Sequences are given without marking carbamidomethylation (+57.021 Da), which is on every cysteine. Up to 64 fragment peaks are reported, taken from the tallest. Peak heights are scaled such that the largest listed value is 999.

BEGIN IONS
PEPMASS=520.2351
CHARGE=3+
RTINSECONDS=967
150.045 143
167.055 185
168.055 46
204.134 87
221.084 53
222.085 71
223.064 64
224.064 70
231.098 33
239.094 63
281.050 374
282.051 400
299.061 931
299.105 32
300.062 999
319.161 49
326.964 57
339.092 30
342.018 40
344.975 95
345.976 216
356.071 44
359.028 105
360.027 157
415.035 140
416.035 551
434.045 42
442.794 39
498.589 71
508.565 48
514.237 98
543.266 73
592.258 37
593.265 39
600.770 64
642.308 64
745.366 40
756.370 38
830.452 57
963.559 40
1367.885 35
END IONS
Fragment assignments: y2 204.134; y3 319.161; prec-H2O+++ 514.237; y10++ 543.266; y11-NH3++ 592.258; y11++ 600.770; y6 642.308; y7 756.370
Sequence: QETDTEVNHSVN[Deamidated]GK 0.75
Observed mass: 1557.683 Da

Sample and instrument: The sample was sourced from Cricetulus griseus. Conditions of this sample: strain: CHO-K1 (monoclonal antibody producing); material: cells; medium: SFM-II; treatment: temperature shift to 31 °C. Proteolysis was carried out with trypsin. Fragmentation was carried out by HCD, with Orbitrap Eclipse as the instrument.